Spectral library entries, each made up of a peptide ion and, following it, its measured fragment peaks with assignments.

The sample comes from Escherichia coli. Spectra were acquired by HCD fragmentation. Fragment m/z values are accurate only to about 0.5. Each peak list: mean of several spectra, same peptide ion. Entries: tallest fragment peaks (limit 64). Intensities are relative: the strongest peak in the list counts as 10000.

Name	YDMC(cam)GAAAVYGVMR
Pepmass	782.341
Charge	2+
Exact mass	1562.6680
m/z,Height,Annotation
523.3,1058,
625.4,4380,y5
638.4,2563,
710.5,2974,
795.5,6533,y7
866.5,6782,y8
867.5,2786,y8 isotope
873.5,5757,
874.5,6040,
937.6,2435,y9
986.5,1229,
994.6,10000,y10
995.5,4321,y10 isotope
1154.5,7036,y11
1155.5,3613,y11 isotope
1285.7,1859,y12
Confidence: confident, 99%

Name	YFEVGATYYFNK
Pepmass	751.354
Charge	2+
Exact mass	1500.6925
m/z,Height,Annotation
129.1,1802,y1-18
130.1,1085,
136.0,8145,
147.1,1138,y1
169.1,2668,
175.2,1094,
185.2,939,
199.2,1407,
200.1,958,
201.1,946,
217.2,3743,
226.1,910,
227.1,922,
228.2,901,
244.1,1279,
245.0,1103,
246.2,944,
261.1,1367,y2
277.2,1808,
283.1,10000,a2
284.1,1779,
310.2,999,
311.1,4780,b2
312.2,946,
408.2,2957,y3
430.3,909,
440.1,2661,b3
441.2,1340,
474.2,992,
486.2,1153,
502.3,1320,
503.3,1506,
553.8,937,
557.3,1593,
571.4,1594,y4
601.3,1732,
638.1,1483,
714.3,1144,
715.4,1644,
733.4,1031,
734.4,1450,y5
742.9,1045,
745.8,1138,
785.4,1575,
786.5,2148,
787.5,1148,
788.3,1083,
835.3,3071,y6
840.3,1143,
856.6,2446,
857.5,3420,
858.5,1240,
907.4,1198,
963.4,6763,y8
964.4,4849,y8 isotope
970.7,1735,
1062.6,3867,y9
1063.6,1797,y9 isotope
1191.6,1881,y10
1192.6,2229,
1274.7,1442,
1275.7,1196,
1276.6,1230,
1339.8,942,
Confidence: confident, 99%

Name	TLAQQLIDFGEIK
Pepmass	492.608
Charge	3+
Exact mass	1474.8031
m/z,Height,Annotation
200.3,1077,
211.2,824,
215.2,2097,b2
235.2,1610,
239.2,2866,
240.2,1331,
242.2,800,y2-18
245.1,831,
254.2,687,
257.2,1823,
258.2,2030,a3
260.2,2600,y2
263.1,1334,
267.3,1562,
271.7,822,
275.3,878,
286.2,989,b3
297.3,729,y5^2+
305.7,922,
311.2,702,
320.2,1146,
328.2,1949,b6^2+
334.2,1235,
371.2,718,y3-18
380.3,1919,
381.3,699,
396.3,856,b4-18
414.3,1841,b4
421.2,854,
431.3,1949,
432.3,698,
436.4,2913,
441.3,964,
446.3,2898,y4
447.3,1053,y4 isotope
449.2,2581,
475.2,720,
483.7,768,
496.4,721,
524.3,1401,b5-18
525.4,1344,
542.3,3645,b5
543.3,895,b5 isotope
548.3,893,
562.3,1046,
587.3,703,
593.4,4758,y5
594.4,1847,y5 isotope
627.4,1398,
628.4,792,
637.4,1124,b6-18
638.4,923,
655.4,1805,b6
656.4,748,
661.4,1376,
708.4,10000,y6
709.4,4900,y6 isotope
710.4,959,
717.4,1143,
718.4,788,
774.4,1320,
821.5,4204,y7
822.5,1986,y7 isotope
934.5,691,y8
Confidence: confident, 99%

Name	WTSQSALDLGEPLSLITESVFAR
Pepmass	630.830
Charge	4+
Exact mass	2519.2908
m/z,Height,Annotation
201.2,4131,
203.1,1868,
215.1,2966,
242.2,2814,
273.3,2918,
280.2,3381,
298.2,3837,
299.2,2771,
300.2,3425,
355.2,2152,
357.3,3009,
374.2,2575,
393.3,4643,y3
398.3,2622,
411.3,2546,
457.2,1864,
488.3,3189,
492.3,2743,y4
497.3,1862,
498.6,2173,
516.4,3338,
519.4,1947,
526.4,1924,
572.1,2268,
579.4,5274,y5
580.4,3414,
588.4,3072,
589.5,2799,
590.6,1909,
602.4,2078,
617.3,2966,
635.9,4805,
637.0,2601,
643.3,2294,b12^2+ or b6-18
661.4,2305,b6
667.2,3579,y12^2+
671.6,1864,
672.5,3837,
692.4,1953,
693.3,3019,
699.4,2587,
708.3,5405,y6
717.4,5729,
718.3,2213,
719.5,2490,
720.4,1930,
736.3,2134,
756.2,2145,
806.6,2129,
809.3,10000,y7
810.5,8951,
830.5,4967,
831.5,2338,
848.5,3630,
849.7,1996,
872.4,1891,b8-17
889.3,3245,b8
922.5,4126,y8
973.4,1969,
988.5,1990,
1015.5,2430,
1033.5,2386,
1122.6,4815,y10
1123.7,2357,y10 isotope
Confidence: confident, 99%